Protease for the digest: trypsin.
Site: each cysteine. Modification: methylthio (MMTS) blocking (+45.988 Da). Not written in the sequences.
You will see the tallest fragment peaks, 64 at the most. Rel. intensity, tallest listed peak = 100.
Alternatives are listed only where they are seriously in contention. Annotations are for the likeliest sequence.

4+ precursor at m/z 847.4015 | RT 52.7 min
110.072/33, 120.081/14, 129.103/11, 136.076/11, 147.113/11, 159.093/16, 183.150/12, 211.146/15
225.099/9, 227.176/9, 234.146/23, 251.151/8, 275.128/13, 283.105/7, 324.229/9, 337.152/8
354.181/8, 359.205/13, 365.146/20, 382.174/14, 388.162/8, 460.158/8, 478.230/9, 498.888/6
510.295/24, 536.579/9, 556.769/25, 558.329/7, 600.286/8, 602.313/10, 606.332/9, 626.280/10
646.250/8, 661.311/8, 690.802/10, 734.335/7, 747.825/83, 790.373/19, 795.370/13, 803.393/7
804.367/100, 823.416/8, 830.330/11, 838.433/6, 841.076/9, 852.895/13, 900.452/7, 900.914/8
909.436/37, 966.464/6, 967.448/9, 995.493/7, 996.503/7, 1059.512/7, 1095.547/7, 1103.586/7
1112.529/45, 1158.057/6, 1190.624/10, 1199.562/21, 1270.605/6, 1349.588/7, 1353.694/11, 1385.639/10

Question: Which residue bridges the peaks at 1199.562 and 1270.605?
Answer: That is a gap of 71.043, so it matches alanine (A) (residue mass 71.037).

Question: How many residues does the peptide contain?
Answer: It has 30 residues.

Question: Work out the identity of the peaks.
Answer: 147.113 y1, 234.146 y2, 510.295 y4, 900.452 y7, 1112.529 y9, 556.769 y9 2+, 1199.562 y10, 600.286 y10 2+, 1270.605 y11, 1385.639 y12, 275.128 b2, 602.313 b5, 626.280 b11 2+, 690.802 b12 2+, 747.825 b13 2+, 498.888 b13 3+, 804.367 b14 2+, 536.579 b14 3+, 852.895 b15 2+, 909.436 b16 2+, 129.103 y1-H2O, 995.493 y18-NH3 2+, 795.370 b14-H2O 2+, 900.914 b16-NH3 2+, 183.150 internal LP-CO, 211.146 internal LP, 227.176 internal LL, 324.229 internal LPL, 110.072 immonium H, 120.081 immonium F, 136.076 immonium Y

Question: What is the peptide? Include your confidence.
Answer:
1. HHVVEPHDANDENLPLLADASPDDQFYISK (0.99)